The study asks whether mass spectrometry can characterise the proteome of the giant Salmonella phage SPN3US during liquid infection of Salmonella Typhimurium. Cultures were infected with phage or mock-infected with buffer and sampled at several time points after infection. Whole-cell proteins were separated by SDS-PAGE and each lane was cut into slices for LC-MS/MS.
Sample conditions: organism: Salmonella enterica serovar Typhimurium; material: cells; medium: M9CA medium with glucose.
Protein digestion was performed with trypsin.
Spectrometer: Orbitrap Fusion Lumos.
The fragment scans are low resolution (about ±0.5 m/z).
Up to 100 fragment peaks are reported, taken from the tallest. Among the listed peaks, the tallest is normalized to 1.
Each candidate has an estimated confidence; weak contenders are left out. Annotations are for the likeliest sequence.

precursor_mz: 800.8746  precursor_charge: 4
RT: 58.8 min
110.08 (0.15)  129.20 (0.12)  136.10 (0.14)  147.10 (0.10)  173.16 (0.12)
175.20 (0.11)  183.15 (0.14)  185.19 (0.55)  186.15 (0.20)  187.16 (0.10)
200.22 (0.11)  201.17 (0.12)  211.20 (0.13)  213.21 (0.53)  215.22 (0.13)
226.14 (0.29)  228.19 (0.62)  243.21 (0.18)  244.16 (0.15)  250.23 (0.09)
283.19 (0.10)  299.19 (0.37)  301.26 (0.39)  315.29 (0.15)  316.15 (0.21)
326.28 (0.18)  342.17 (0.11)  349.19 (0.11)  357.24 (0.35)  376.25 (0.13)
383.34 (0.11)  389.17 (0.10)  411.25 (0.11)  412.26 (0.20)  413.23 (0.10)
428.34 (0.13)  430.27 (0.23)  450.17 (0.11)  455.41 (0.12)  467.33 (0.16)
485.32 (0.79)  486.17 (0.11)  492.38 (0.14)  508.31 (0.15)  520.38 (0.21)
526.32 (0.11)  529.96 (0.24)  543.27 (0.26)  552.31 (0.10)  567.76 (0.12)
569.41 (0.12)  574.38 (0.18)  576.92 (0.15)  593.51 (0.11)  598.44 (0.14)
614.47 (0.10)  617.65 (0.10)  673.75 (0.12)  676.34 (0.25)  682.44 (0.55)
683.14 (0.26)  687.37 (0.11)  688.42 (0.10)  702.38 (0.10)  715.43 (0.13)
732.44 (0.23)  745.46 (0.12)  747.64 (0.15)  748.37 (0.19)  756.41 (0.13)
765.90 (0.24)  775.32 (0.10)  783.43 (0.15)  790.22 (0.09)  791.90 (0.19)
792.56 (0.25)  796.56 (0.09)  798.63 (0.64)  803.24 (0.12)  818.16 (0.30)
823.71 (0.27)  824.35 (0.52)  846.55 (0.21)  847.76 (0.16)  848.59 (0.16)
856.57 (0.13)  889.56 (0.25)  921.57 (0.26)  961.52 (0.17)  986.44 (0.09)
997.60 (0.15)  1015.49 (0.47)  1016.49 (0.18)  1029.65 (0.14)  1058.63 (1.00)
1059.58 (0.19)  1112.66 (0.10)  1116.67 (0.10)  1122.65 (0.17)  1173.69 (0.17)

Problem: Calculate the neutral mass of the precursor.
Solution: Result 3199.469 Da; calc: (m/z − 1.00728) × 4.

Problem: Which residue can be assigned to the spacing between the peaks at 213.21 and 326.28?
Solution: The match is leucine or isoleucine (L/I): gap 113.07, residue mass 113.08.

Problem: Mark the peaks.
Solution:
- Imm-H, 110.08
- Imm-Y, 136.10
- y1, 175.20
- a2, 185.19
- b2, 213.21
- b4++, 228.19
- b3, 326.28
- y4, 450.17
- b4, 455.41
- b5-NH3, 552.31
- b5, 569.41
- y6, 676.34
- y12++, 682.44
- b6-NH3, 715.43
- b6, 732.44
- p-H2O++++, 796.56
- y14++, 798.63
- y16++, 921.57
- y9, 1015.49
- y9 isotope, 1016.49
- y18++, 1029.65
- y20++, 1122.65

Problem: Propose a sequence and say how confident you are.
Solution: LVIENYPQGESEM[Oxidation]VTMPNHPNKPEMGSR
Estimated probability: 98%

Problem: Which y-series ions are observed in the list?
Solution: y1, y4, y6, y9, y12, y14, y16, y18 and y20.

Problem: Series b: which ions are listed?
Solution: b2, b3, b4, b5 and b6.